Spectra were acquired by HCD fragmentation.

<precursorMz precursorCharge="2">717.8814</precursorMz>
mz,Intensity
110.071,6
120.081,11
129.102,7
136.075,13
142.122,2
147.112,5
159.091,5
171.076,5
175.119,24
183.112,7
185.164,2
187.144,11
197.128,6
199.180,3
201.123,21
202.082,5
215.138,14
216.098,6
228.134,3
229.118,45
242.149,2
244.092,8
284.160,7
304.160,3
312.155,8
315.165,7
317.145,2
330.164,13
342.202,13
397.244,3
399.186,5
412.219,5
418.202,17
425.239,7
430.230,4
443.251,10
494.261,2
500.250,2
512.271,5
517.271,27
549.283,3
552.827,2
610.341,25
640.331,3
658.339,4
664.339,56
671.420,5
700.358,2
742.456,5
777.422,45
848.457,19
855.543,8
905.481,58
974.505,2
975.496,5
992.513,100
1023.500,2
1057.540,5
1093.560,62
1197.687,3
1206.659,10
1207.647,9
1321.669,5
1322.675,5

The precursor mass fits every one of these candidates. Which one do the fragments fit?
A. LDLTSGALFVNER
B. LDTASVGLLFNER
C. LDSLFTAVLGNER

The answer is A. Looking at matched b and y ions, we get 15 for A, 8 for B and 7 for C.

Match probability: 0.99
Peak assignments: immonium F (120.08), y1 (175.12), internal LT-CO (187.14), internal LT-H2O (197.13), a2 (201.12), internal LT (215.14), internal SGA (216.10), b2 (229.12), internal GAL (242.15), internal NE (244.09), y2 (304.16), internal DLT-H2O (312.16), internal TSGA (317.15), internal DLT (330.16), b3 (342.20), y3 (418.20), b4-H2O (425.24), b4 (443.25), y4-NH3 (500.25), b5-H2O (512.27), y4 (517.27), b7-H2O (640.33), b7 (658.34), y5 (664.34), y6 (777.42), y7 (848.46), y8 (905.48), y9-H2O (974.51), y9 (992.51), y10 (1093.56), y12 (1321.67), y12 iso1 (1322.68)